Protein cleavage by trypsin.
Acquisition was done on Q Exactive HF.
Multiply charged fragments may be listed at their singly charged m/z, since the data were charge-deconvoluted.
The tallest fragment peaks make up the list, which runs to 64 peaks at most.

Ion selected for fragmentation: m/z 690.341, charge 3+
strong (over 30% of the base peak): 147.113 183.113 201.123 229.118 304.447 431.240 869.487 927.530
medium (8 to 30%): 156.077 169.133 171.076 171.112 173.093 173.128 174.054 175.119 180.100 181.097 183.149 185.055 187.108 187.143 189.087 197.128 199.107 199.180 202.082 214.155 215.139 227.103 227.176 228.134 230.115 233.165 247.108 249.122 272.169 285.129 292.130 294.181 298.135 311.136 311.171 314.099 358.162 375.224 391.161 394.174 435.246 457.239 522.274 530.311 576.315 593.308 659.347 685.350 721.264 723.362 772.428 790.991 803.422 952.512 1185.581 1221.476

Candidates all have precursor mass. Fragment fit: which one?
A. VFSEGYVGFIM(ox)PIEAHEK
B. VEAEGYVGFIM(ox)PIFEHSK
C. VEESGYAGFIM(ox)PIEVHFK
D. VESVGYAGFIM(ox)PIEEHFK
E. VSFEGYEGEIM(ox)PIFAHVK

C; VEESGYAGFIM(ox)PIEVHFK.

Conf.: secure, 99%
Interpreted peaks:
y1 +K	147.11
y2 +F	294.18
y3 +H	431.24
y4 +V	530.31
y5 +E	659.35
y6 +I	772.43
y7 +P	869.49
y7^2	435.25
b2 +VE	229.12
b3 +E	358.16
a2	201.12
int GYA	292.13
int PIEVH	576.32